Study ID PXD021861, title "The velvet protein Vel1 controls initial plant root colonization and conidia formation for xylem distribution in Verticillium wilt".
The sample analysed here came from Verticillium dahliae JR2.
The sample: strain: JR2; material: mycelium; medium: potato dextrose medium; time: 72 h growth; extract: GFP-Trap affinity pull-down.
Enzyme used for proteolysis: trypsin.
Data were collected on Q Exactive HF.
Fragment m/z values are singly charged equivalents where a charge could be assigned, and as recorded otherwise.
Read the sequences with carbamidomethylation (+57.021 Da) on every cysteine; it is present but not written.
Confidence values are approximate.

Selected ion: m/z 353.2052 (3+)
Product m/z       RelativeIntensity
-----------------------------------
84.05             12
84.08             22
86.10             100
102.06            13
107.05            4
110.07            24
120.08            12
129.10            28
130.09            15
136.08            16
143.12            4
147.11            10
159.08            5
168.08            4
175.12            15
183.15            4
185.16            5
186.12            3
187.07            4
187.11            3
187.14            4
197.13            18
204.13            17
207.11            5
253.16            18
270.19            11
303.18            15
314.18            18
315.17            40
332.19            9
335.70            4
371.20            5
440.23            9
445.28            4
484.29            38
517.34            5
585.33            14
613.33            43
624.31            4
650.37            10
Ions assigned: 147.11 (y1) | 204.13 (y2) | 332.19 (y3) | 445.28 (y4) | 270.19 (b2) | 484.29 (b4) | 613.33 (b5) | 129.10 (y1-H2O) | 130.09 (y1-NH3) | 186.12 (y2-H2O) | 187.11 (y2-NH3) | 314.18 (y3-H2O) | 315.17 (y3-NH3) | 253.16 (b2-NH3) | 585.33 (a5) | 371.20 (internal-RVD) | 84.05 (imm(E-H2O)) | 84.08 (imm(K-NH3)) | 86.10 (imm(L/I)) | 102.06 (imm(E))
Proposed peptides:
1. LRVDEIQGK: 99%
PTMs: none
Chemical formula: C45H80N14O15
Calculated mass: 1056.5928 Da
Precursor error: +1.0 ppm
Intensity explained: 72%
Source protein: Small ribosomal subunit protein eS1 (RPS1, A0A2J8EEL9)
Position in protein: 86-94
Species: Verticillium dahliae
Measured neutral mass: 1056.594 Da
Order taken from the database: L1-R2, V3-D4